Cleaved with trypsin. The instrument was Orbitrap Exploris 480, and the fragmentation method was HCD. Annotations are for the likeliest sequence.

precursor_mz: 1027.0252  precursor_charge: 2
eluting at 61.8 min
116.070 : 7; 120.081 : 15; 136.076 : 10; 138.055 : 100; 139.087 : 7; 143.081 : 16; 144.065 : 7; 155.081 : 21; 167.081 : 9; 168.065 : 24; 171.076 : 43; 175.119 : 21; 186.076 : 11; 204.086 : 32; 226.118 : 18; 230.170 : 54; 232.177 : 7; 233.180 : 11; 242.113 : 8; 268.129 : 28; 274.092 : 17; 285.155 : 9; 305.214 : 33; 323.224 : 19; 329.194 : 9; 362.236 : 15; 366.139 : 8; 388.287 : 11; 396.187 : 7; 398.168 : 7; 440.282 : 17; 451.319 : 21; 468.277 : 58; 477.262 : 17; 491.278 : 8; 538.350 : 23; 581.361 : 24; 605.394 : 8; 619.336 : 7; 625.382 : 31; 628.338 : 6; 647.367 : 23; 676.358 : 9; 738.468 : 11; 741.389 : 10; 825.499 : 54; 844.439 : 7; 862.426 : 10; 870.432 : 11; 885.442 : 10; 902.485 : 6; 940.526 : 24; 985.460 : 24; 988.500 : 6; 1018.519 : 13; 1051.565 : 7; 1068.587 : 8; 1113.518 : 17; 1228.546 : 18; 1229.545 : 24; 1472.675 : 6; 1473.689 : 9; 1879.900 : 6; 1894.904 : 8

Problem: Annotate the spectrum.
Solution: 451.319 y1 +K[TMTpro] | 538.350 y2 +S | 625.382 y3 +S | 738.468 y4 +I | 825.499 y5 +S | 940.526 y6 +D | 1068.587 y7 +Q | 1472.675 y10 +C[Carbamidomethyl]EN[Deamidated] | 468.277 b1 +[TMTpro]-Y | 581.361 b2 +I | 741.389 b3 +C[Carbamidomethyl] | 870.432 b4 +E | 985.460 b5 +N[Deamidated] | 1113.518 b6 +Q | 1228.546 b7 +D | 1051.565 y7-NH3 | 440.282 a1 | 136.076 Imm-Y | 305.214 intact tag | 1229.545 b7 13C | 1473.689 y10 13C

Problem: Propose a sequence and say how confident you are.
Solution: [TMTpro]-YIC[Carbamidomethyl]EN[Deamidated]QDSISSK[TMTpro]
Probability correct: 0.99

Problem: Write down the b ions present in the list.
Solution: b1, b2, b3, b4, b5, b6 and b7.

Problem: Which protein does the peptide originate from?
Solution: Albumin (ALB, P02768), residues 287 to 298.

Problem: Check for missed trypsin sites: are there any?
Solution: Missed sites: 0.

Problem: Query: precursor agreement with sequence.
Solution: The expected m/z is 1027.0238, making the error +1.4 ppm.